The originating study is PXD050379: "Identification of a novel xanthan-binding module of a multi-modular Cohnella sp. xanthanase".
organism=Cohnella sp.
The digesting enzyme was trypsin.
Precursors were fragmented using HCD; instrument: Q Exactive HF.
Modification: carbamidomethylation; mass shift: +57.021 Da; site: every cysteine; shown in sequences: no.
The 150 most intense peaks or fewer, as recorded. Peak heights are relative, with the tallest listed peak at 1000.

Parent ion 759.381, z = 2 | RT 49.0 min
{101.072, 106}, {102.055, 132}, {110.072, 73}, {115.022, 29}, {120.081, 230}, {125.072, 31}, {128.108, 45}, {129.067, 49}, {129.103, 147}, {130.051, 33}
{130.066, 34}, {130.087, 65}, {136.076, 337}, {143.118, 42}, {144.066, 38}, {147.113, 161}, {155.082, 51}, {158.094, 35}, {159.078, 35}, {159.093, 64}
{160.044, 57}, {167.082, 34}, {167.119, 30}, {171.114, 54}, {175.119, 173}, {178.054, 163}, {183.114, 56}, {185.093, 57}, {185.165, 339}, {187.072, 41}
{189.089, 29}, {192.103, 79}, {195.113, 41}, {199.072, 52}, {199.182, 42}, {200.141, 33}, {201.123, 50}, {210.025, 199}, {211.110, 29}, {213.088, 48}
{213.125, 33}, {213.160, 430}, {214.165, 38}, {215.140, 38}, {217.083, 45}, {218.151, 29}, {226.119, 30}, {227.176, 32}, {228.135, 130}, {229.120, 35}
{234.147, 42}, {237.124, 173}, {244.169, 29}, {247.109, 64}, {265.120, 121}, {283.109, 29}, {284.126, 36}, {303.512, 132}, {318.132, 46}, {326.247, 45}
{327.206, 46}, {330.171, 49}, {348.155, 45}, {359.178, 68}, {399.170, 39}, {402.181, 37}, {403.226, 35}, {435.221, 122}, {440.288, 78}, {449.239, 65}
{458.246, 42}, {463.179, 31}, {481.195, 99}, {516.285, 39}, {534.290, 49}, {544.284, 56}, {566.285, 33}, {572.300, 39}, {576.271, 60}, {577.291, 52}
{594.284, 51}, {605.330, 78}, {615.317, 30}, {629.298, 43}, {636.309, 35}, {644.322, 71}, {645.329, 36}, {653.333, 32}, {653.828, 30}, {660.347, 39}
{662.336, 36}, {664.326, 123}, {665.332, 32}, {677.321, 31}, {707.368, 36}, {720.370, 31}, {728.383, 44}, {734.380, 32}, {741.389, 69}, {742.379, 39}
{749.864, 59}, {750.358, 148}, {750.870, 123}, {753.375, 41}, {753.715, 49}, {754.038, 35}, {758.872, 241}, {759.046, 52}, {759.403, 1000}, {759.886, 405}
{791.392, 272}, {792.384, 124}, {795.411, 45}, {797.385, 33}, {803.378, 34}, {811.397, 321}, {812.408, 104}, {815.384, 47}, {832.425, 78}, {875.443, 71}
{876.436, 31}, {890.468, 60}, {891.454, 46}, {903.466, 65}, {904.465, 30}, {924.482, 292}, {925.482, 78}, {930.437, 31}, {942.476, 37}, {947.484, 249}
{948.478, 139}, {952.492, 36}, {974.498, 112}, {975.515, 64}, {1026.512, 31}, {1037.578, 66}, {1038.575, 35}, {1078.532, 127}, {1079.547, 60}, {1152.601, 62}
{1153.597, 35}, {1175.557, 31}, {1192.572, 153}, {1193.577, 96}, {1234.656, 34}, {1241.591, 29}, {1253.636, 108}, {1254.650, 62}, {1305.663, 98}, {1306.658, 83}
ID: YTTDILFSQGSSAK [0.99]
PTMs: none
Formula: C67H104N16O24
Explained intensity: 28%
Backbone bonds with an ion: 10 of 13
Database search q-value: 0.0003
Marked peaks:
Imm-Y 136.08
y8 811.40
y9 924.48
Imm-F 120.08
a2 237.12
y1 147.11
precursor-H2O^2+ 750.36
y1-H2O 129.10
precursor-NH3^2+ 750.87
y7 664.33
b2 265.12
y12 1253.64
Imm-Q 101.07
b4 481.20
y9 iso1 925.48
y10 1037.58
y1-NH3 130.09
y5 449.24
b2-H2O 247.11
y12 iso1 1254.65
y11 1152.60
b5-H2O 576.27
y6 577.29
b5 594.28
y2-NH3 201.12
internal TTD 318.13
b3-H2O 348.16
b6 707.37
y10 iso1 1038.58
y11 iso1 1153.60
a5 566.29
y2-H2O 200.14
y7 iso1 665.33
b4-H2O 463.18
y2 218.15
Likely interfering peptide: IVINMGVGEAVSNSK/2 at m/z 759.41, with b2 213.16, y2 234.15, b3 326.25, y4 435.22, b4 440.29, y5 534.29, y6 605.33, y8 791.39, y10 947.48, y12 1192.57